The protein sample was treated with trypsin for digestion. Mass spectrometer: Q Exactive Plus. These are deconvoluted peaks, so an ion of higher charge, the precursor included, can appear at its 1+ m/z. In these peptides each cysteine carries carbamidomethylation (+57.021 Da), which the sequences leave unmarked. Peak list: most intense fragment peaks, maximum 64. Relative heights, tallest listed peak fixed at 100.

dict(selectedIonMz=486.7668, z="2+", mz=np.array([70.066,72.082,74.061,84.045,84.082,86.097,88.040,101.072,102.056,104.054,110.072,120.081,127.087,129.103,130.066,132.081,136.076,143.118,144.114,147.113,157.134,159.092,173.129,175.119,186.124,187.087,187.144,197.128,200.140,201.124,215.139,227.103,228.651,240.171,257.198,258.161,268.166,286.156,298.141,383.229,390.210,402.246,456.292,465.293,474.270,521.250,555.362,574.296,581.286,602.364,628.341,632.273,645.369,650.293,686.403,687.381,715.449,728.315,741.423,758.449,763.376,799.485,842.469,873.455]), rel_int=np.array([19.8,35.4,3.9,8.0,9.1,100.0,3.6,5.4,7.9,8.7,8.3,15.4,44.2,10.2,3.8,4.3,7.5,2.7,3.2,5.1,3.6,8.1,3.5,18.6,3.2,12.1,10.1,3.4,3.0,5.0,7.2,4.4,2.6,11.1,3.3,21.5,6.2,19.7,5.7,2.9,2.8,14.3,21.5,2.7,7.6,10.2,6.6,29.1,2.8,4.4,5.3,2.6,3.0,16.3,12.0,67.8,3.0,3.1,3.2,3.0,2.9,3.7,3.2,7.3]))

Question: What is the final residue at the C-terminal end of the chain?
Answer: R, that is, arginine.

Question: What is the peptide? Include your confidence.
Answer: VWLGDINR (very high)

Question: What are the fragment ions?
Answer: 175.119 is y1, 402.246 is y3, 574.296 is y5, 687.381 is y6, 873.455 is y7, 286.156 is b2, 258.161 is a2, 72.082 is immonium V, 86.097 is immonium L/I, 88.040 is immonium D, 159.092 is immonium W

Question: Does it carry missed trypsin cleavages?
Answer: It has none.

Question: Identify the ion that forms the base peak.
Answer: m/z 86.097 is immonium L/I: the immonium ion of leucine or isoleucine.